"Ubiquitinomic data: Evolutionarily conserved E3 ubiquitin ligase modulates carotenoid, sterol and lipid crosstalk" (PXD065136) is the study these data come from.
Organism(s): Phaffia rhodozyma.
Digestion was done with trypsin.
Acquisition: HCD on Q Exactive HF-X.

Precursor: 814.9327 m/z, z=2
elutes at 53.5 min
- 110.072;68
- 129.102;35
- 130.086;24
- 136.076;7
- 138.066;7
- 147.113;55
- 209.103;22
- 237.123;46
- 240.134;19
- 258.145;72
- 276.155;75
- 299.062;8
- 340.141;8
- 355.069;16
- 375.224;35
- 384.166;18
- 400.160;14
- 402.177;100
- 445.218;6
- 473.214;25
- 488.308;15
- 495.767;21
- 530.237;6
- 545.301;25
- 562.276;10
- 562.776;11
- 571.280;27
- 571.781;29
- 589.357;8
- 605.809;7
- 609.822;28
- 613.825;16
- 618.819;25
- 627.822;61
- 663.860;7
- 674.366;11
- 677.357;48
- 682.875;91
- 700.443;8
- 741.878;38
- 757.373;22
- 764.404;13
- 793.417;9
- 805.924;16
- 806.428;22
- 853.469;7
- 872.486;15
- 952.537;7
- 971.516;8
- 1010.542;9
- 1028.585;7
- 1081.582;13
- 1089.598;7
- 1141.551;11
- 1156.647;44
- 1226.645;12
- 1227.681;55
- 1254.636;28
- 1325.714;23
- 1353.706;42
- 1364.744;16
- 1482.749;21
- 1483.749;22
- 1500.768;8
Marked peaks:
- imm. H, 110.072
- y(1)-H2O, 129.102
- y(1)-NH3, 130.086
- imm. Y, 136.076
- y(1), 147.113
- int(HA), 209.103
- a(2), 237.123
- y(2)-H2O, 258.145
- y(2), 276.155
- y(3), 375.224
- b(3)-H2O, 384.166
- b(3), 402.177
- a(4), 445.218
- b(4), 473.214
- y(4), 488.308
- b(5), 530.237
- b(10)-H2O(2+), 562.276
- b(10)-H2O(2+) isotope, 562.776
- b(10)(2+), 571.280
- b(10)(2+) isotope, 571.781
- y(5), 589.357
- b(11)-H2O(2+), 618.819
- b(11)(2+), 627.822
- y(12)-NH3(2+), 674.366
- b(12)(2+), 677.357
- y(12)(2+), 682.875
- b(13)(2+), 741.878
- b(7), 757.373
- y(13)(2+), 764.404
- prec-H2O(2+), 805.924
- prec-H2O(2+) isotope, 806.428
- y(7), 872.486
- y(8), 1028.585
- b(10), 1141.551
- y(10), 1156.647
- a(11), 1226.645
- y(11), 1227.681
- b(11), 1254.636
- a(12), 1325.714
- b(12), 1353.706
- y(12), 1364.744
- b(13), 1482.749
- b(13) isotope, 1483.749
Best hit: TYHAGARPWTLVEK 0.99
Chemical formula: C75H113N21O20
Monoisotopic mass: 1627.8471 Da
Precursor mass error: +2.3 ppm
Matched intensity: 84%
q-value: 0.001
Protein: Glutamate dehydrogenase (gdhA, C6EVR5)
Protein positions: 293-306
Taxon: Phaffia rhodozyma
Measured neutral mass: 1627.851 Da
Peptide ends: one end was not made by the enzyme
Order not shown by the fragments: P8-W9